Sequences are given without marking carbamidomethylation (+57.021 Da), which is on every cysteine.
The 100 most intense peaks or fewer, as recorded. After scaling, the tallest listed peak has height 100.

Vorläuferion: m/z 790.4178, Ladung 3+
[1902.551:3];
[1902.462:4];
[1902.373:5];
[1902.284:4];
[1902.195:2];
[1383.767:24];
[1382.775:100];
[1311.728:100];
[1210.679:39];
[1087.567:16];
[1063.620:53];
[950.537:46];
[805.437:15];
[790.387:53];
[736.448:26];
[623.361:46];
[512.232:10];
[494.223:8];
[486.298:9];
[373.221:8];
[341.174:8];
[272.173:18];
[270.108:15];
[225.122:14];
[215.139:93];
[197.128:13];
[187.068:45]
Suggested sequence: EIGETAGDTIATFLDVLHLTPR
Match confidence: high
Mods: none | Formula: C105H169N27O35 | Calculated mass: 2368.2274 Da | Matched intensity: 81% | Organism: Sordaria macrospora | Observed mass: 2368.232 Da | Order taken from the database: E1-I10, D15-V16, P21-R22
Peak annotations: 187.068 (int(GE)); 215.139 (a2); 225.122 (b2-H2O); 272.173 (y2); 373.221 (y3); 486.298 (y4); 512.232 (b5-H2O); 623.361 (y5); 736.448 (y6); 950.537 (y8); 1063.620 (y9); 1210.679 (y10); 1311.728 (y11); 1382.775 (y12); 1383.767 (y12 13C)

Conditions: Taxon: Sordaria macrospora. Sample details: strain: R19027 (wild type); genotype: wild type; genome: PRJNA391581; material: mycelium; time: 7 days; medium: BMM liquid medium; method: trypsin digestion, pH 8. Digestion enzyme: trypsin.